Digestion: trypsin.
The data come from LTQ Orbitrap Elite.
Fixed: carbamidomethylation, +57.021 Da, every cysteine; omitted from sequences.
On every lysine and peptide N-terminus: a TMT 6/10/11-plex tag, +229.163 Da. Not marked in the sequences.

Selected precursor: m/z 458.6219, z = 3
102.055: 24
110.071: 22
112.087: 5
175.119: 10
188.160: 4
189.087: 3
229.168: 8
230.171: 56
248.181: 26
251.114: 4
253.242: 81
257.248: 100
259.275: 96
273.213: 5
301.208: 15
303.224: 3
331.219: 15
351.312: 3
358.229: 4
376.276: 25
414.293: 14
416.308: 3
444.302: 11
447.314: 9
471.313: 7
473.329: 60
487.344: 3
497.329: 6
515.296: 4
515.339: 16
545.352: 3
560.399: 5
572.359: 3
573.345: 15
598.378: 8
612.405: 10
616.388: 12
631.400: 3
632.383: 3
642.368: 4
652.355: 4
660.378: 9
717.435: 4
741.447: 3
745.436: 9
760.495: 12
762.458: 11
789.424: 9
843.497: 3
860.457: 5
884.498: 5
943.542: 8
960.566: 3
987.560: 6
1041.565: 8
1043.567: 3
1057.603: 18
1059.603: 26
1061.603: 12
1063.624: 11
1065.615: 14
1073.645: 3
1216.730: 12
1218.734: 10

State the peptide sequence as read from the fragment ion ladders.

With m/z 458.6219 and charge 3+, the precursor has a neutral mass of 1372.844 Da.

y series, read from the C-terminus, beginning at water plus a proton (19.018):
y1 376.276: +357.258 = K(+229.16)
y2 473.329: +97.053 = P
y? 960.566: +487.237 = an unread stretch
y? 1073.645: +113.079 = L/I
Between the last y ion and the whole peptide (MH+): 300.21 = A with the terminal +229.16

b-ion series, N-terminus onward, starting at 1.007 (a proton):
b1 301.208: +300.201 = A with the terminal +229.16
b2 414.293: +113.085 = L/I
b3 515.339: +101.046 = T
b4 616.388: +101.049 = T
b5 745.436: +129.048 = E
Whole peptide (MH+, less water) minus the last b ion: 610.40 = an unread stretch

From b 745.436, y 473.329 and the neutral mass: 156.09 = R

This spectrum was matched to ALTTERPK, which has a computed mass of 1372.844 Da. Note that the steps do not separate L from I.

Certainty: 0.99
Matched peaks: y1 +K (376.276) | y2 +P (473.329) | y6 (960.566) | y7 +L (1073.645) | b1 +A (301.208) | b2 +L (414.293) | b3 +T (515.339) | b4 +T (616.388) | b5 +E (745.436) | y3-NH3 (612.405) | y4-NH3 (741.447) | y6-NH3 (943.542) | b3-H2O (497.329) | b4-H2O (598.378) | b6-NH3 (884.498) | a1 (273.213) | a3 (487.344) | a5 (717.435) | immonium E (102.055) | immonium R-NH3 (112.087) | tag ion (230.171)